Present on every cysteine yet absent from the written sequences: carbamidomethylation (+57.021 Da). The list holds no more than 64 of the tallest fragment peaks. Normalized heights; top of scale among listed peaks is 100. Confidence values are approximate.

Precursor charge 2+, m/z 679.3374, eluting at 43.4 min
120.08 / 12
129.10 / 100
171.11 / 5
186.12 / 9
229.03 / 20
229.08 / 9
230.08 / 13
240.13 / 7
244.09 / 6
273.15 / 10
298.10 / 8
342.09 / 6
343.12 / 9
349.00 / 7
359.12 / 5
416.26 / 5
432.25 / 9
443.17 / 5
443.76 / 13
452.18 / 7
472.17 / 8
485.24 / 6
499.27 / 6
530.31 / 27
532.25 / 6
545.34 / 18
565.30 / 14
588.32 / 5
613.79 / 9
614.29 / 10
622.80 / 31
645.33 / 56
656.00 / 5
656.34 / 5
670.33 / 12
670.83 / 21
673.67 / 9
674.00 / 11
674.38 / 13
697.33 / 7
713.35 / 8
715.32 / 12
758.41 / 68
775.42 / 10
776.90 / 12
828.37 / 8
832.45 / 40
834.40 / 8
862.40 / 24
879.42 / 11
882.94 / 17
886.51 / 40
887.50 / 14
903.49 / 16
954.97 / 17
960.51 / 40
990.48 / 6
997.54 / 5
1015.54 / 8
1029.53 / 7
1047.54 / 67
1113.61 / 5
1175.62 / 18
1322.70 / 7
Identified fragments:
ion	m/z
y3	416.26
y4	530.31
y5	645.33
y6	758.41
y7	886.51
y7 2+	443.76
y8	1015.54
y9 2+	565.30
b2	229.08
b3	343.12
b4	472.17
b6	713.35
b7	828.37
b10 2+	613.79
y8-H2O	997.54
y8-H2O 2+	499.27
parent-H2O 2+	670.33
parent-NH3 2+	670.83
internal-DNE	359.12
Possible peptides:
1. [Acetyl]-ADNEKLDNQRL (firm)
Chemical formula: C55H92N18O22; Monoisotopic mass: 1356.6634 Da; Precursor error: -2.3 ppm; Share of listed intensity explained: 33%; Protein match: Importin subunit alpha-3 (KPNA4, O00629); Observed mass: 1356.660 Da; Residues whose order the peaks leave open: A1-D2, Q9-R10

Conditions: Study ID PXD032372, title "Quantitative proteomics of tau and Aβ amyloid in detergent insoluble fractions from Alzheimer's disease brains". The sample material stems from Homo sapiens. Conditions of this sample: material: frontal cortex; clinical group: Alzheimer's disease. Peptides were produced with Lys-N as the protease. Acquisition details: instrument Orbitrap Eclipse, fragmentation HCD.